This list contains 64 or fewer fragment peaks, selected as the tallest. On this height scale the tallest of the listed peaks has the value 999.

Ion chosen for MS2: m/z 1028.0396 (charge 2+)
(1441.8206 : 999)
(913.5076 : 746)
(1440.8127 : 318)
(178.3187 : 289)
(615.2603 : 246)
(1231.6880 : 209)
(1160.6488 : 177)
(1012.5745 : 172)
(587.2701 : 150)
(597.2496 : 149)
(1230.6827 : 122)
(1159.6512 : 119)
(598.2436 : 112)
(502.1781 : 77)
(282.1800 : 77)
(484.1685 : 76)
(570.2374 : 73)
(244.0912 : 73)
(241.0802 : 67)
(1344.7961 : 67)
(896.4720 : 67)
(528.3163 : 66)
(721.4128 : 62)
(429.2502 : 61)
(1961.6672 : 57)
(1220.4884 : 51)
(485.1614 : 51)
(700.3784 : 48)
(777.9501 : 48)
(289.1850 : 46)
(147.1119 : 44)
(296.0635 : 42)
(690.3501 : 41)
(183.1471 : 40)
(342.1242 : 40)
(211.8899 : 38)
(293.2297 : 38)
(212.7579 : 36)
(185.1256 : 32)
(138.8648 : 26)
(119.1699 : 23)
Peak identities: 147.1119 is y1 +K | 289.1850 is y3 +AA | 913.5076 is y10 | 1012.5745 is y11 +V | 1159.6512 is y12 +F | 1230.6827 is y13 +A | 1440.8127 is y15 +PI | 502.1781 is b4 | 615.2603 is b5 +L | 896.4720 is y10-NH3 | 241.0802 is b2-H2O | 484.1685 is b4-H2O | 597.2496 is b5-H2O | 598.2436 is b5-NH3 | 244.0912 is int(EN) | 282.1800 is int(PIA) | 429.2502 is int(PIAF) | 528.3163 is int(PIAFV)
Peptide: EEENLPIAFVPGGQATLAAK
Assignment confidence: fairly high, 90%
PTMs: none
Mass error: -1.8 ppm
Matched intensity: 50%
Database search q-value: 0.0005
Precursor neutral mass: 2054.065 Da

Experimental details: Species listed for the study: Yarrowia lipolytica and Rhodotorula toruloides. Recorded for this sample: strain: IFO0880; material: cells; method: label-free data-dependent acquisition, Orbitrap Fusion Lumos. Proteins were proteolysed with trypsin. The peptide ions were fragmented by HCD.